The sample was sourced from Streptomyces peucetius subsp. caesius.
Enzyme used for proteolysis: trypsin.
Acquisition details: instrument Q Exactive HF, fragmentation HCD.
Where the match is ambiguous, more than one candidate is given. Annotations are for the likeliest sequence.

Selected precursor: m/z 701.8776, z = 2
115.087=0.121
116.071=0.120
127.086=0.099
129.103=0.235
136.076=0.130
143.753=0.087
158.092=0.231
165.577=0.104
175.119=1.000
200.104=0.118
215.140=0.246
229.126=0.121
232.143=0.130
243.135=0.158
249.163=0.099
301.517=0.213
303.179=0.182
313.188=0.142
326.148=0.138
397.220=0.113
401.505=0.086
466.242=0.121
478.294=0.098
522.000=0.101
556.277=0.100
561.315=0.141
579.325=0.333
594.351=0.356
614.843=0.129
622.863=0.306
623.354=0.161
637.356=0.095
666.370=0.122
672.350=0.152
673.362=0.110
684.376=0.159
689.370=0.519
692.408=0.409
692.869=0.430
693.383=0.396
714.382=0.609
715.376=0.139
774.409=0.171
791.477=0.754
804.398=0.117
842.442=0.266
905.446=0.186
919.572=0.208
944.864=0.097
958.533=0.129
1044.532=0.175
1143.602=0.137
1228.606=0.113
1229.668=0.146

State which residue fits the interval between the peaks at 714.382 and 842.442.
For a gap of 128.060, the match is glutamine (Q), with residue mass 128.059.

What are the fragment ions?
  175.119 y1
  561.315 y5
  689.370 y6
  804.398 y7
  905.446 y8
  637.356 y11++
  243.135 b2
  714.382 b6
  842.442 b7
  158.092 y1-NH3
  229.126 y2-NH3
  672.350 y6-NH3
  1044.532 y9-NH3
  1143.602 y10-NH3
  215.140 a2
  692.869 precursor-H2O++

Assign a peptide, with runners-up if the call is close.
1. EIVRTDQPFAAR: 99%

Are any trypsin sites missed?
1, namely after R4.